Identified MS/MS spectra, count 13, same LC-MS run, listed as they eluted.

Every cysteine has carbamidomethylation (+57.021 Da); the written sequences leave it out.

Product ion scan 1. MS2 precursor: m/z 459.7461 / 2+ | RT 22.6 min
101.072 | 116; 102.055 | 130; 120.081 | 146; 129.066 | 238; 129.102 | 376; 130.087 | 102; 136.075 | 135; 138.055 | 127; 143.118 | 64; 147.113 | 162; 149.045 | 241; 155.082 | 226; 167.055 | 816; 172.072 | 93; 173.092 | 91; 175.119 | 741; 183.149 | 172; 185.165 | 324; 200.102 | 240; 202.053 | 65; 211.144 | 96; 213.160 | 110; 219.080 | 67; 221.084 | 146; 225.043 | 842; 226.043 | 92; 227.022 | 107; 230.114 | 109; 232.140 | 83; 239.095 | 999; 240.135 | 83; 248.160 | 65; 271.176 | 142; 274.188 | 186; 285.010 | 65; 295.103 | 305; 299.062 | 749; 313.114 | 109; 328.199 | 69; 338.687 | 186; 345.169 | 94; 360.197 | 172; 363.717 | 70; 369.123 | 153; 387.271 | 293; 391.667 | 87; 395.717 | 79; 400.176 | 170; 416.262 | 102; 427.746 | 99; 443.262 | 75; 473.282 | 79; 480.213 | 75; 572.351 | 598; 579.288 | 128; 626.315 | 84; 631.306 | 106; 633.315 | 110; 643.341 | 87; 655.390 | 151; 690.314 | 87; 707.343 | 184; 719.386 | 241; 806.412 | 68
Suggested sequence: AGAM[+15.9949]NALVR (99%)
Modified residues: oxidation on M4
Monoisotopic mass: 917.4753 Da
Matched intensity: 26%
Observed mass: 917.478 Da
Residues the ladder does not order: A1-G2, N5-A6
Fragment matches:
101.07 → a2
129.07 → b2
175.12 → y1
200.10 → b3
274.19 → y2
328.20 → y6-CH4SO^2
360.20 → y6^2
363.72 → y7-CH4SO^2
387.27 → y3
395.72 → y7^2
427.75 → precursor-CH4SO^2
572.35 → y5
655.39 → y6-CH4SO
719.39 → y6

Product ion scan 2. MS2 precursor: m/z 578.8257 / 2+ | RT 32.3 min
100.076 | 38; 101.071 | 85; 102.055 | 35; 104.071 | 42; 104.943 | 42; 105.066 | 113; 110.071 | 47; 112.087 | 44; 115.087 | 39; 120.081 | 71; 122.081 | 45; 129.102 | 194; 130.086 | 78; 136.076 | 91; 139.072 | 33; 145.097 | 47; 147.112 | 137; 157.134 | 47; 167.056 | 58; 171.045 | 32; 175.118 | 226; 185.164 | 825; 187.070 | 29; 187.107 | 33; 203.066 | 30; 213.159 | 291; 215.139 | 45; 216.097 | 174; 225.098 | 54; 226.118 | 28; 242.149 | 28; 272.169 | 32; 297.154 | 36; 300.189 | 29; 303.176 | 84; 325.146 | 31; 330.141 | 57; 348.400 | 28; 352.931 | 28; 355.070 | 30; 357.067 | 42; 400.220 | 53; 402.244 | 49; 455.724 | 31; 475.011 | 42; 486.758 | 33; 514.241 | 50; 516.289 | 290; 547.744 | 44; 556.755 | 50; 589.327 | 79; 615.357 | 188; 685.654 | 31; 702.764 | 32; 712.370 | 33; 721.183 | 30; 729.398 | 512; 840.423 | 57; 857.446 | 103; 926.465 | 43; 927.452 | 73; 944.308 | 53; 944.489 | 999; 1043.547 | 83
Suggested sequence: LVSQNVNVQR (99%)
Modified residues: none
Monoisotopic mass: 1155.6360 Da
Matched intensity: 66%
Source protein: Glycosylphosphatidylinositol anchor attachment 1 protein (AXG93_2210s1020, A0A176VWM4)
Observed mass: 1155.637 Da
Residues the ladder does not order: none
Fragment matches:
101.07 → Q immonium
112.09 → R-NH3 immonium
175.12 → y1
185.16 → a2
187.11 → internal-VS
213.16 → b2
216.10 → internal-SQ
300.19 → b3
303.18 → y2
330.14 → internal-SQN
402.24 → y3
516.29 → y4
615.36 → y5
712.37 → y6-NH3
729.40 → y6
840.42 → y7-NH3
857.45 → y7
927.45 → y8-NH3
944.49 → y8
1043.55 → y9

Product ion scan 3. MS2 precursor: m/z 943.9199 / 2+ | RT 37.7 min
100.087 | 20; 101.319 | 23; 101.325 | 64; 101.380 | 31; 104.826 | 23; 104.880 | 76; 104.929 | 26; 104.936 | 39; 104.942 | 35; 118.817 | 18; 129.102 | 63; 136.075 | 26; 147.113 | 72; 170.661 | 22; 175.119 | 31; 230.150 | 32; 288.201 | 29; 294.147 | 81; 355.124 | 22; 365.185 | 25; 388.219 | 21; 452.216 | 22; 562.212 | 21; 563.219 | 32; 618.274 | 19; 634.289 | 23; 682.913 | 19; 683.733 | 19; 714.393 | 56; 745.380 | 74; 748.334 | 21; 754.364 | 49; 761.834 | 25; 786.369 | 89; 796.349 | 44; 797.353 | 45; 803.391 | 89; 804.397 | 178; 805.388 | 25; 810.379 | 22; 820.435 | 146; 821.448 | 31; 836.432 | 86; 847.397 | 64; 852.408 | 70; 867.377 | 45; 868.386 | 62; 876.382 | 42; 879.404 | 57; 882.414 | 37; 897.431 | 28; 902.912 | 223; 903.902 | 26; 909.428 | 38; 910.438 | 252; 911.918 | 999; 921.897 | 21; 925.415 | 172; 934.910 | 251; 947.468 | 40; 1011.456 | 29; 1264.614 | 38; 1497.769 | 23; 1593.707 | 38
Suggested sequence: EGEGYSPRPGGSFNSAM[+15.9949]K (90%)
Modified residues: oxidation on M17
Monoisotopic mass: 1885.8265 Da
Matched intensity: 47%
Source protein: RRM domain-containing protein (AXG93_3102s1600, A0A176W9H5)
Observed mass: 1885.825 Da
Residues the ladder does not order: G2-E3, G4-S6, P7-R8, P9-N14
Fragment matches:
129.10 → y1-H2O
136.08 → Y immonium
147.11 → y1
230.15 → y2-CH4SO
294.15 → y2
355.12 → b4-H2O
365.19 → y3
388.22 → y4-CH4SO
452.22 → y4
754.36 → y15-CH4SO^2
761.83 → b15^2
786.37 → y15^2
797.35 → b16^2
847.40 → y17-CH4SO^2
876.38 → b8
879.40 → y17^2
911.92 → precursor-CH4SO^2
934.91 → precursor-H2O^2
1011.46 → y10
1264.61 → y12
1593.71 → b16

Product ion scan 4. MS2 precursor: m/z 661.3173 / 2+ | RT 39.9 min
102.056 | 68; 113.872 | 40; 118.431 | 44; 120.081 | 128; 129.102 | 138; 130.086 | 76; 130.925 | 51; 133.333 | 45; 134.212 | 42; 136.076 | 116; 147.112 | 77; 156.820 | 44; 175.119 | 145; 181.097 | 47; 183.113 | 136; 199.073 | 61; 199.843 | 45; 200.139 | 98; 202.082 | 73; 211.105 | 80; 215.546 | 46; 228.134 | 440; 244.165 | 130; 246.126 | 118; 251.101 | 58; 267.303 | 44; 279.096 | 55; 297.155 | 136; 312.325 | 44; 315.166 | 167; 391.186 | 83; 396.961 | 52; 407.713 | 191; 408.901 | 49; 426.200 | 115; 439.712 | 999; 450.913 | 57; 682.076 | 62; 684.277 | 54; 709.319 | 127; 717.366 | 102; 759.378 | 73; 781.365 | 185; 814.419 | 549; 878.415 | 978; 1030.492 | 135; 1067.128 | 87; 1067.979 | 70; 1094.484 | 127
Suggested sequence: LNSEPPNM[+15.9949]TFR (90%)
Modified residues: oxidation on M8
Monoisotopic mass: 1320.6132 Da
Matched intensity: 70%
Observed mass: 1320.620 Da
Residues the ladder does not order: L1-N2, P6-F10
Fragment matches:
102.06 → E immonium
120.08 → F immonium
175.12 → y1
200.14 → a2
202.08 → internal-NS
211.11 → b2-NH3
228.13 → b2
297.16 → b3-H2O
315.17 → b3
391.19 → y6^2
407.71 → y7-CH4SO^2
426.20 → b4-H2O
439.71 → y7^2
717.37 → y6-CH4SO
781.37 → y6
814.42 → y7-CH4SO
878.42 → y7
1030.49 → y9-CH4SO
1094.48 → y9

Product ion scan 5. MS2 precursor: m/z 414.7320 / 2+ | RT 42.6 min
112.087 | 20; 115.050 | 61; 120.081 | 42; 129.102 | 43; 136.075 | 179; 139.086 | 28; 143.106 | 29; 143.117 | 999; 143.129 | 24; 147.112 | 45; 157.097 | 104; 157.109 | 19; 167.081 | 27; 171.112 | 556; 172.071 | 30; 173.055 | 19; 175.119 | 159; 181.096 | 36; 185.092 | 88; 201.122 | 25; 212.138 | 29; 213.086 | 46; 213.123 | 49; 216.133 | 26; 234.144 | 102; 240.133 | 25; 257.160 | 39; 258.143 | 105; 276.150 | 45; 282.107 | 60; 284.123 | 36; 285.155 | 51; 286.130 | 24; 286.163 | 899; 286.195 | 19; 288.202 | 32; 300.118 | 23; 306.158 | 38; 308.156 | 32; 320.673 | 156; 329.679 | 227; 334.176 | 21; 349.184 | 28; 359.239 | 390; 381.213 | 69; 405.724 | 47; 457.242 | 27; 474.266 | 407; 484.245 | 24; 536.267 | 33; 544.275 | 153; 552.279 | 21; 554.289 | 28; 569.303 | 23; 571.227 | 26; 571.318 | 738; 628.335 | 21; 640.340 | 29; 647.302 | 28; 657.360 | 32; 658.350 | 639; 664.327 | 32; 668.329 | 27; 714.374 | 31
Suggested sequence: GLSPDALR (99%)
Modified residues: none
Monoisotopic mass: 827.4501 Da
Matched intensity: 79%
Source protein: Uncharacterized protein (AXG93_773s1690, A0A176WA71)
Observed mass: 827.449 Da
Residues the ladder does not order: G1-L2
Fragment matches:
112.09 → R-NH3 immonium
143.12 → a2
157.10 → internal-SP-CO
157.11 → y1-H2O
167.08 → internal-SP-H2O
171.11 → b2
175.12 → y1
185.09 → internal-SP
201.12 → internal-LS
213.09 → internal-PD
240.13 → b3-H2O
258.14 → b3
282.11 → internal-SPD-H2O
284.12 → internal-PDA
286.16 → y5^2
288.20 → y2
300.12 → internal-SPD
320.67 → y6-H2O^2
329.68 → y6^2
359.24 → y3
405.72 → precursor-H2O^2
457.24 → y4-NH3
474.27 → y4
554.29 → y5-NH3
571.32 → y5
640.34 → y6-H2O
658.35 → y6
Probably co-isolated: GGGLYFSK, 2+, precursor 414.72. Ions: b2 115.05, y1 147.11, b3 172.07, y2 234.14, b4 285.16, y3 381.21, y4 544.28, y5 657.36

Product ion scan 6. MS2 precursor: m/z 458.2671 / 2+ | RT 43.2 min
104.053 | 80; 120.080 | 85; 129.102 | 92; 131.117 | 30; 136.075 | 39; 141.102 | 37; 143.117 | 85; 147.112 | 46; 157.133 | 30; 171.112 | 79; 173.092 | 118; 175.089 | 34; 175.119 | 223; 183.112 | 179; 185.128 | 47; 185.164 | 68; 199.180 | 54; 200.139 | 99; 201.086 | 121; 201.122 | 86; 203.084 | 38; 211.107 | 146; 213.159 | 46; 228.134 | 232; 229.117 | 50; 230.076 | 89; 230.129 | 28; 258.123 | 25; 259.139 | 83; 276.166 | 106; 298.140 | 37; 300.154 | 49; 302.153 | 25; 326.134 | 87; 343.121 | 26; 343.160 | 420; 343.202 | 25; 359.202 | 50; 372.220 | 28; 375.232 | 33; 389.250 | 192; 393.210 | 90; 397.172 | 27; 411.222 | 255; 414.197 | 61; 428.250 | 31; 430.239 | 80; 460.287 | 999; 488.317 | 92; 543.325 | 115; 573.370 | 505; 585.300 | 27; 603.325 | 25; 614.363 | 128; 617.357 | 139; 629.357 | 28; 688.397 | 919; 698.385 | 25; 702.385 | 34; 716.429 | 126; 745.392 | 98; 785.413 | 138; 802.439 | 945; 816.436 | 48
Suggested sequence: INDIAITR (99%)
Modified residues: none
Monoisotopic mass: 914.5185 Da
Matched intensity: 67%
Source protein: CTLH domain-containing protein (AXG93_1923s1270, A0A176VE31)
Observed mass: 914.520 Da
Residues the ladder does not order: none
Fragment matches:
157.13 → internal-IA-CO
175.12 → y1
185.13 → internal-IA
200.14 → a2
201.12 → internal-DI-CO
211.11 → b2-NH3
228.13 → b2
229.12 → internal-DI
230.08 → internal-ND
259.14 → y2-NH3
276.17 → y2
300.15 → internal-DIA
326.13 → b3-NH3
343.16 → b3
372.22 → y3-NH3
389.25 → y3
393.21 → y7-NH3^2
414.20 → internal-NDIA
460.29 → y4
573.37 → y5
688.40 → y6
785.41 → y7-NH3
802.44 → y7

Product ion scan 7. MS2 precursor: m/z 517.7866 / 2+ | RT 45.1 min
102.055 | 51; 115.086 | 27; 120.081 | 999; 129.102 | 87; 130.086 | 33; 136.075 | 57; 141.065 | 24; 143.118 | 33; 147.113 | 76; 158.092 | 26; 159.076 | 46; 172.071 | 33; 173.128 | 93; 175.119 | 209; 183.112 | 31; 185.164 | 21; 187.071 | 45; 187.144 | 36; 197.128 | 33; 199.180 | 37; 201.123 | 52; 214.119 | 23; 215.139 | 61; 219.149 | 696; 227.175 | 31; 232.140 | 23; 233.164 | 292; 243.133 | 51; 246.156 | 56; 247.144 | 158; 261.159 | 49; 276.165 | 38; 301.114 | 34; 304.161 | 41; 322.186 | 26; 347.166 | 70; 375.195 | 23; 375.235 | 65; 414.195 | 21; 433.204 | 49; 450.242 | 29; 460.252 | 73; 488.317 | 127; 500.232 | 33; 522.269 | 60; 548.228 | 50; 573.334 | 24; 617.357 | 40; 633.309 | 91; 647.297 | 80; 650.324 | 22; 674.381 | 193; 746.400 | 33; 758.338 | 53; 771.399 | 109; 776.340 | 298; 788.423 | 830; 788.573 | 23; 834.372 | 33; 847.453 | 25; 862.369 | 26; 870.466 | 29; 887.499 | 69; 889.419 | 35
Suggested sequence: FVNGEIVTR (99%)
Modified residues: none
Monoisotopic mass: 1033.5556 Da
Matched intensity: 66%
Source protein: CCR4-NOT transcription complex subunit 1-like (AXG93_4421s1330, A0A176WFJ4)
Observed mass: 1033.559 Da
Residues the ladder does not order: none
Fragment matches:
102.06 → E immonium
120.08 → F immonium
158.09 → y1-NH3
159.08 → internal-GE-CO
172.07 → internal-NG
173.13 → internal-VT-CO
175.12 → y1
183.11 → internal-VT-H2O
187.07 → internal-GE
201.12 → internal-VT
214.12 → internal-VN
215.14 → internal-EI-CO
219.15 → a2
243.13 → internal-EI
247.14 → b2
276.17 → y2
301.11 → internal-NGE
375.24 → y3
414.20 → internal-NGEI
488.32 → y4
617.36 → y5
674.38 → y6
771.40 → y7-NH3
788.42 → y7
870.47 → y8-NH3
887.50 → y8
Probably co-isolated: FIEVDEER, 2+, precursor 518.75. Ions: b2 261.16, y2 304.16, y3 433.20, y4 548.23, y5 647.30, y6 776.34, y7 889.42

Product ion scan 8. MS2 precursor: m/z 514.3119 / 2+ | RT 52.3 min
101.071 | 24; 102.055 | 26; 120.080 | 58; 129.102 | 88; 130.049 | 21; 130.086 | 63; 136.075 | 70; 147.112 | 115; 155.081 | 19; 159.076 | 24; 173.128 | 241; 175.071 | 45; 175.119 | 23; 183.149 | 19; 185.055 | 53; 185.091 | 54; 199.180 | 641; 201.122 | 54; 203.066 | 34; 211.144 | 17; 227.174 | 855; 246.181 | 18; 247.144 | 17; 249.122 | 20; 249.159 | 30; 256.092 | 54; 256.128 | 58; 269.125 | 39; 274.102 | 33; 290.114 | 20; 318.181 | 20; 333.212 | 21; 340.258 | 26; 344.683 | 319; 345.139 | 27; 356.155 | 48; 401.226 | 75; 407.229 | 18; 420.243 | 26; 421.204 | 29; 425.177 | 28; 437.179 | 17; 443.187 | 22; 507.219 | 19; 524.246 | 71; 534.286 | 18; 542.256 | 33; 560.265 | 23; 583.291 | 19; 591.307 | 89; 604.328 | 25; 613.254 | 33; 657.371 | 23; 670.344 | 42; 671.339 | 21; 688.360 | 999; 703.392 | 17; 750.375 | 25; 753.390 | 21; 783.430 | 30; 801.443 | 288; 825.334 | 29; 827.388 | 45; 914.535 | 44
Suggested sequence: ILLPGNSSVK (99%)
Modified residues: none
Monoisotopic mass: 1026.6073 Da
Matched intensity: 74%
Source protein: Uncharacterized protein (AXG93_496s1340, A0A176VPL2)
Observed mass: 1026.609 Da
Residues the ladder does not order: none
Fragment matches:
129.10 → y1-H2O
130.09 → y1-NH3
147.11 → y1
155.08 → internal-PG
175.07 → internal-SS
183.15 → internal-LP-CO
199.18 → a2
211.14 → internal-LP
227.17 → b2
246.18 → y2
269.13 → internal-PGN
333.21 → y3
340.26 → b3
344.68 → y7^2
356.16 → internal-PGNS
401.23 → y8^2
420.24 → y4
443.19 → internal-PGNSS
534.29 → y5
542.26 → internal-PGNSSV
591.31 → y6
670.34 → y7-H2O
671.34 → y7-NH3
688.36 → y7
783.43 → y8-H2O
801.44 → y8
914.54 → y9

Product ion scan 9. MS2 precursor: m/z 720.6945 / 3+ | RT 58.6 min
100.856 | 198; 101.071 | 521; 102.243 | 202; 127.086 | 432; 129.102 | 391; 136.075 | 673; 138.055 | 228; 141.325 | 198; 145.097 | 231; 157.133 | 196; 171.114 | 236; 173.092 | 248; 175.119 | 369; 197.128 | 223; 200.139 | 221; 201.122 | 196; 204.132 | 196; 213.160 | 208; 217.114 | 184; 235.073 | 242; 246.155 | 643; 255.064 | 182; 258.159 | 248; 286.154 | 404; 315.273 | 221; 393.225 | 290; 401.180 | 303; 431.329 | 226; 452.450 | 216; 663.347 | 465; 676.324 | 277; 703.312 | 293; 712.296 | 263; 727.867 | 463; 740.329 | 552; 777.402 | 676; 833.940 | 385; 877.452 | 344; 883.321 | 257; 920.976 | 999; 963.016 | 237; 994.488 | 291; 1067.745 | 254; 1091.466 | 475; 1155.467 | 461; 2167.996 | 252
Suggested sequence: TAM[+15.9949]SSLVEPNRNEALAVDAR (90%)
Modified residues: oxidation on M3
Monoisotopic mass: 2159.0641 Da
Matched intensity: 33%
Source protein: DNA topoisomerase (Mp_1g10070, A0AAF6ANI0)
Observed mass: 2159.062 Da
Residues the ladder does not order: T1-A2, P9-D18
Fragment matches:
145.10 → a2
173.09 → b2
175.12 → y1
246.16 → y2
663.35 → y12^2
727.87 → y13^2
777.40 → y14^2
833.94 → y15^2
877.45 → y16^2
920.98 → y17^2
994.49 → y18^2

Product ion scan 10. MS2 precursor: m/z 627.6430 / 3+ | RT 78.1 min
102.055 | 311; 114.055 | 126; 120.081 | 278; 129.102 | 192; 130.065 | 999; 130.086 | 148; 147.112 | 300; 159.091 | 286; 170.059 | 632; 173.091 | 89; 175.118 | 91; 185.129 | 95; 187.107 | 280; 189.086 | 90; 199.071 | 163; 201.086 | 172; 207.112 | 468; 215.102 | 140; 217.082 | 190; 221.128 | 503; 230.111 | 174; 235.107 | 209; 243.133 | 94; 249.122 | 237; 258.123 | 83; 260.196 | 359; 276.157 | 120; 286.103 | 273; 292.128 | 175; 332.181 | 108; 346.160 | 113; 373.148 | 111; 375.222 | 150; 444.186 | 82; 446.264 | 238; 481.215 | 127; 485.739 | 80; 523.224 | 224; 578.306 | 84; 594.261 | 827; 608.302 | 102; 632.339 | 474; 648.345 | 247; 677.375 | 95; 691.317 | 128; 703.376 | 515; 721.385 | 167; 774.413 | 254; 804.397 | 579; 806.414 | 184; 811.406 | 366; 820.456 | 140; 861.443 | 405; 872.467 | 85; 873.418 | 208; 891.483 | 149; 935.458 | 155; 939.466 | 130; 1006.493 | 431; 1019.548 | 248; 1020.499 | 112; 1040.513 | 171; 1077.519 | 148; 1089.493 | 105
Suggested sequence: [+42.0106]-ASGQHAPISESAAWADLK (99%)
Modified residues: acetylation on the N-terminus
Monoisotopic mass: 1879.9064 Da
Matched intensity: 48%
Observed mass: 1879.907 Da
Residues the ladder does not order: G3-H5, S9-E10
Fragment matches:
102.06 → E immonium
114.06 → b1
129.10 → y1-H2O
130.09 → y1-NH3
147.11 → y1
159.09 → W immonium
173.09 → a2
189.09 → internal-SE-CO
199.07 → internal-SE-H2O
201.09 → b2
217.08 → internal-SE
230.11 → a3
258.12 → internal-AW
260.20 → y2
346.16 → b7^2
373.15 → internal-WAD
375.22 → y3
444.19 → internal-AWAD
446.26 → y4
523.22 → b5
594.26 → b6
632.34 → y5
691.32 → b7
703.38 → y6
774.41 → y7
804.40 → b8
861.44 → y8
873.42 → b9-H2O
1077.52 → y10
1089.49 → b11-H2O

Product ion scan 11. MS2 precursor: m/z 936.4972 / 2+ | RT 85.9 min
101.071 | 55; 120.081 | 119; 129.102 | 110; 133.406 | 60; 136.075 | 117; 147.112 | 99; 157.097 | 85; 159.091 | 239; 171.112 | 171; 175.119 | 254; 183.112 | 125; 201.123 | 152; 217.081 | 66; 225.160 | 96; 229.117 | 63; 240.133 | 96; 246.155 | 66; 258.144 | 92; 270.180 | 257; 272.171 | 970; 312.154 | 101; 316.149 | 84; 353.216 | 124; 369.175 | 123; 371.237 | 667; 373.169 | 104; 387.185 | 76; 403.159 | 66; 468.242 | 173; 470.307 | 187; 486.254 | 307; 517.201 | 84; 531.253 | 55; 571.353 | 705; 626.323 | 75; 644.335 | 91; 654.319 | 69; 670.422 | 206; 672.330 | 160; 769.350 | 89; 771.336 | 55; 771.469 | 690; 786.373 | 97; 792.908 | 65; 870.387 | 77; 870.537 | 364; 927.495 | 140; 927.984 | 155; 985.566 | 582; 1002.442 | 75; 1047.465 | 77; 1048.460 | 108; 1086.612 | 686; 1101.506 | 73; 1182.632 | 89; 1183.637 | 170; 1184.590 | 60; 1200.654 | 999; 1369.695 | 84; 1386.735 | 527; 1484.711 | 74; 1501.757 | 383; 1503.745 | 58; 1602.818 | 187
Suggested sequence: LGVTDWNTDVTVTVVPR (99%)
Modified residues: none
Monoisotopic mass: 1870.9789 Da
Matched intensity: 87%
Observed mass: 1870.980 Da
Residues the ladder does not order: L1-G2, T4-D5
Fragment matches:
129.10 → internal-GV-CO
157.10 → internal-GV
159.09 → W immonium
171.11 → b2
175.12 → y1
183.11 → internal-VT-H2O
201.12 → internal-VT
217.08 → internal-TD
240.13 → internal-GVT-H2O
258.14 → internal-GVT
270.18 → b3
272.17 → y2
316.15 → internal-VTD
353.22 → b4-H2O
371.24 → y3
373.17 → internal-GVTD
403.16 → internal-TDW
468.24 → b5-H2O
470.31 → y4
486.25 → b5
517.20 → internal-TDWN
571.35 → y5
644.34 → a6
654.32 → b6-H2O
670.42 → y6
672.33 → b6
769.35 → b7-NH3
771.47 → y7
786.37 → b7
792.91 → y14-H2O^2
870.54 → y8
927.50 → precursor-H2O^2
927.98 → precursor-NH3^2
985.57 → y9
1002.44 → b9
1086.61 → y10
1183.64 → y11-NH3
1200.65 → y11
1369.70 → y12-NH3
1386.74 → y12
1484.71 → b14-NH3
1501.76 → b14
1602.82 → y14

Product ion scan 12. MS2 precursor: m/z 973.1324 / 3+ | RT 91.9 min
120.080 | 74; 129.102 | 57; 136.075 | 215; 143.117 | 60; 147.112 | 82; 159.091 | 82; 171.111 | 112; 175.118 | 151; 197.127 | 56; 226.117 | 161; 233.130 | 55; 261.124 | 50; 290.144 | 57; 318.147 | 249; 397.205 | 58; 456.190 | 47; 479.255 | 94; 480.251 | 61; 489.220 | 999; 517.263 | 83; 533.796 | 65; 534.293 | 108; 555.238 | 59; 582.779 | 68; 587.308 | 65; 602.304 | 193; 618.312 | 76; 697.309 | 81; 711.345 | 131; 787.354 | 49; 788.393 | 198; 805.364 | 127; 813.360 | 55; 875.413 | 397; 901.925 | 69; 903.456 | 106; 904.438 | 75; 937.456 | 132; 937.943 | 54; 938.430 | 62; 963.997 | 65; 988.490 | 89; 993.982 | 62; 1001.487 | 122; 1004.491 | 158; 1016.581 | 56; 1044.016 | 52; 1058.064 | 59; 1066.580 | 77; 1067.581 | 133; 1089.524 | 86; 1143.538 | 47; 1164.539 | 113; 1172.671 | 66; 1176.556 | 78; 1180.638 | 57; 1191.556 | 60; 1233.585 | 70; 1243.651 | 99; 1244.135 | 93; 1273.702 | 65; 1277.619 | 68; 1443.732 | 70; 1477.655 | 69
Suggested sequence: EGVKDFEPVYLYDEGSTISWIPCGR (99%)
Modified residues: only the fixed ones
Monoisotopic mass: 2916.3640 Da
Matched intensity: 50%
Source protein: Phosphoribulokinase (AXG93_4225s1160, A0A176WTE0)
Observed mass: 2916.375 Da
Residues the ladder does not order: E1-E7, P8-V9, D13-E14, P22-G24
Fragment matches:
120.08 → F immonium
136.08 → Y immonium
159.09 → W immonium
175.12 → y1
197.13 → internal-PV
397.21 → b4-NH3
489.22 → y4
555.24 → internal-YLYD
582.78 → b10^2
602.30 → y5
787.35 → b7-H2O
788.39 → y6
805.36 → b7
875.41 → y7
988.49 → y8
1001.49 → b9
1089.52 → y9
1164.54 → b10
1176.56 → y10
1233.59 → y11
1277.62 → b11
1477.66 → y13

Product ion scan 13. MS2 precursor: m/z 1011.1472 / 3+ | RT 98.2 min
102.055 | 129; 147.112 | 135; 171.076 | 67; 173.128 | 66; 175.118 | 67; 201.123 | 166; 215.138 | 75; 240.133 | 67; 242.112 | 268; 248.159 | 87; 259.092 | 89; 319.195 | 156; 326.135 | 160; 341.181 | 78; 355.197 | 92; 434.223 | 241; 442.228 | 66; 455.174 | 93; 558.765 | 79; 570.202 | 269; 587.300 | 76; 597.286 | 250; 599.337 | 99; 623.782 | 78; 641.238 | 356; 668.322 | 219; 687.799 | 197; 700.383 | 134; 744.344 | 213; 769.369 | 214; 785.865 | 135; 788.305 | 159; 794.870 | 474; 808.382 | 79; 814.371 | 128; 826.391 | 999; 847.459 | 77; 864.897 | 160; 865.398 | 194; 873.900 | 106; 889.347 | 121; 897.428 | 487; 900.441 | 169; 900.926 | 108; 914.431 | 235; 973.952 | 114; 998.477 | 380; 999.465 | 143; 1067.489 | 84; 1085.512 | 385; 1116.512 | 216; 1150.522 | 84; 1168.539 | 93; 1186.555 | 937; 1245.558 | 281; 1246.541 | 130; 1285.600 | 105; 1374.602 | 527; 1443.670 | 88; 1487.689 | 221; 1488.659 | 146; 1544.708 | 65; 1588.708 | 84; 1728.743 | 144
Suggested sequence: [-17.0265]-QDVEDAFTKVEEITGTVTSTAGTAYDATK (99%)
Modified residues: cyclisation to pyroglutamate on the N-terminus
Monoisotopic mass: 3030.4193 Da
Matched intensity: 83%
Observed mass: 3030.420 Da
Residues the ladder does not order: Q1-V3, K9-V10, G15-T16
Fragment matches:
102.06 → E immonium
147.11 → y1
173.13 → internal-TV-CO
201.12 → internal-TV
215.14 → internal-IT
248.16 → y2
259.09 → internal-EE
319.20 → y3
326.14 → b3
434.22 → y4
455.17 → b4
558.77 → b10^2
570.20 → b5
597.29 → y5
641.24 → b6
668.32 → y6
687.80 → b12^2
744.34 → b13^2
769.37 → y7
785.87 → b14-H2O^2
788.31 → b7
794.87 → b14^2
808.38 → y8-H2O
814.37 → b15-H2O^2
826.39 → y8
864.90 → b16-H2O^2
865.40 → b16-NH3^2
873.90 → b16^2
889.35 → b8
897.43 → y9
914.43 → b17-H2O^2
973.95 → b18^2
998.48 → y10
999.47 → y20-NH3^2
1067.49 → y11-H2O
1085.51 → y11
1116.51 → b10
1168.54 → y12-H2O
1186.56 → y12
1245.56 → b11
1374.60 → b12
1443.67 → y15
1487.69 → b13
1588.71 → b14

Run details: The sample was prepared from Marchantia polymorpha. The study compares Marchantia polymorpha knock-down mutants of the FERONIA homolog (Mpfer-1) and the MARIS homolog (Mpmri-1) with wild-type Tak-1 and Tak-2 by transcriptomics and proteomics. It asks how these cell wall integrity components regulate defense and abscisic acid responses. The sample: run type: fraction series; material: thallus with rhizoids; pooled conditions: Tak-1, Tak-2, Mpfer-1, Mpmri-1; extract: strong cation exchange fractionation; fraction: SCX fraction 6. Digestion protease: trypsin. Precursors were fragmented using HCD; instrument: Q Exactive Plus.